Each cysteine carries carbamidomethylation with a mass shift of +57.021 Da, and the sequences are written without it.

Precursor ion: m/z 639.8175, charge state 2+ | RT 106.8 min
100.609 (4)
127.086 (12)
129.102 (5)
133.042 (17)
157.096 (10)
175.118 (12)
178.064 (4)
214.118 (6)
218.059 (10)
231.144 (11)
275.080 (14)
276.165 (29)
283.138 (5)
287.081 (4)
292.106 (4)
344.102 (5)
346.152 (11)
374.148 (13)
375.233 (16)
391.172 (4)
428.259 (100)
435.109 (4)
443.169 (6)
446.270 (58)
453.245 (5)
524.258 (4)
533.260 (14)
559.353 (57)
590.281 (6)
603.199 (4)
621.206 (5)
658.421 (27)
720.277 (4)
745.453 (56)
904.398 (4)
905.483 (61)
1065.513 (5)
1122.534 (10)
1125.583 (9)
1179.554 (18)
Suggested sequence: VGGCCSVIAVTR (confidence 99%)
Modifications: only the fixed ones; Formula: C51H91N17O17S2; Calculated mass: 1277.6220 Da; Precursor mass error: -1.2 ppm; Explained intensity: 90%; Bond coverage: 11 of 11; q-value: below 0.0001; Neutral mass: 1277.620 Da; Order not fixed by the main ion series: none
What each peak is:
m/z 129.102: a2
m/z 133.042: Imm-C(cam)
m/z 157.096: b2
m/z 175.118: y1
m/z 214.118: b3
m/z 218.059: internal GC
m/z 275.080: internal GGC
m/z 276.165: y2
m/z 346.152: a4
m/z 374.148: b4
m/z 375.233: y3
m/z 428.259: y4-H2O
m/z 435.109: internal GGCC
m/z 446.270: y4
m/z 453.245: y8++
m/z 524.258: y9-H2O++
m/z 533.260: y9++
m/z 559.353: y5
m/z 590.281: y11++
m/z 603.199: b6-H2O
m/z 621.206: b6
m/z 658.421: y6
m/z 720.277: b7
m/z 745.453: y7
m/z 904.398: b9
m/z 905.483: y8
m/z 1065.513: y9
m/z 1122.534: y10
m/z 1179.554: y11

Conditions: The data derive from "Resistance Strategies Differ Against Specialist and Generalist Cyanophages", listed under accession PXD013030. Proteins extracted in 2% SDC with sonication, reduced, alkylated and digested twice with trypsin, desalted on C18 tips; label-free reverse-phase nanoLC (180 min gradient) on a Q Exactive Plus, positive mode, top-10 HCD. Recorded for this sample: organism: Synechococcus; treatment: cyanophage infection. Proteolytic enzyme: trypsin. Dissociation method: HCD.